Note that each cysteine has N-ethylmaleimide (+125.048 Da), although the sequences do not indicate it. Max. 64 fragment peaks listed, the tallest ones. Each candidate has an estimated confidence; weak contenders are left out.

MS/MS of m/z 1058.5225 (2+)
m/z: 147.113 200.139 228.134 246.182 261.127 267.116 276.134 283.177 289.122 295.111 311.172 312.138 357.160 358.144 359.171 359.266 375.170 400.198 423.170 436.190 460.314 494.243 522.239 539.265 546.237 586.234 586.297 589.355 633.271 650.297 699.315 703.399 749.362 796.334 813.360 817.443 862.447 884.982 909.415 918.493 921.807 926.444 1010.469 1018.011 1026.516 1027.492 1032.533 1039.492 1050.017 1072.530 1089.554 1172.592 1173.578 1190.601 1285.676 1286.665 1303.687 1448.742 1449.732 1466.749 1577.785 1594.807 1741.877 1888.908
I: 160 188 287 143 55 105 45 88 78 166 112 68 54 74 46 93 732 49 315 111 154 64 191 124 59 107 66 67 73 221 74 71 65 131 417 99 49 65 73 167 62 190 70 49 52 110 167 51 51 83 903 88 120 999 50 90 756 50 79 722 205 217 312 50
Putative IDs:
1. NIM(+15.99)FQYLTGNTNNETLVK (very strong)
Modifications: oxidation on M3; Theoretical neutral mass: 2115.0307 Da; Mass error: -0.1 ppm; Cleavages seen: 16 of 17; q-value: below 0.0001; Protein's organism: Drosophila melanogaster; Neutral mass: 2115.030 Da
Annotation: y1+ = 147.113; a2+ = 200.139; b2+ = 228.134; y2+ = 246.182; IM(+15.99) internal = 261.127; M(+15.99)F-CO internal = 267.116; FQ internal = 276.134; M(+15.99)F internal = 295.111; b3-CH4SO+ = 311.172; b3-H2O+ = 357.160; b3-NH3+ = 358.144; y3+ = 359.266; b3+ = 375.170; M(+15.99)FQ internal = 423.170; y4+ = 460.314; a4+ = 494.243; b4+ = 522.239; M(+15.99)FQY internal = 586.234; b5-CH4SO+ = 586.297; y5+ = 589.355; b5-NH3+ = 633.271; b5+ = 650.297; y6+ = 703.399; b6-CH4SO+ = 749.362; b6-NH3+ = 796.334; b6+ = 813.360; y7+ = 817.443; b7-CH4SO+ = 862.447; b7-NH3+ = 909.415; y8+ = 918.493; b7+ = 926.444; b8-NH3+ = 1010.469; b8+ = 1027.492; y9+ = 1032.533; precursor-NH3++ = 1050.017; y10-NH3+ = 1072.530; y10+ = 1089.554; y11-H2O+ = 1172.592; y11-NH3+ = 1173.578; y11+ = 1190.601; y12-H2O+ = 1285.676; y12-NH3+ = 1286.665; y12+ = 1303.687; y13-H2O+ = 1448.742; y13-NH3+ = 1449.732; y13+ = 1466.749; y14-NH3+ = 1577.785; y14+ = 1594.807; y15+ = 1741.877; y16+ = 1888.908

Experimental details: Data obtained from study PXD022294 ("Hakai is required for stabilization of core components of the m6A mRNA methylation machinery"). In terms of species, the sample is from Drosophila melanogaster. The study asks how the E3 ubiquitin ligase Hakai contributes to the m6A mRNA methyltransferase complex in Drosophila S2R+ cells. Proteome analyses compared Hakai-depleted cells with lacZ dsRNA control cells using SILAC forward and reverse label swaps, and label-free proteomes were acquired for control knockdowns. The sample: strain: S2R+; material: cells; genotype: control knockdown (lacZ dsRNA). Digestion protease: trypsin. The instrument in this experiment was Q Exactive Plus; ions were fragmented by HCD.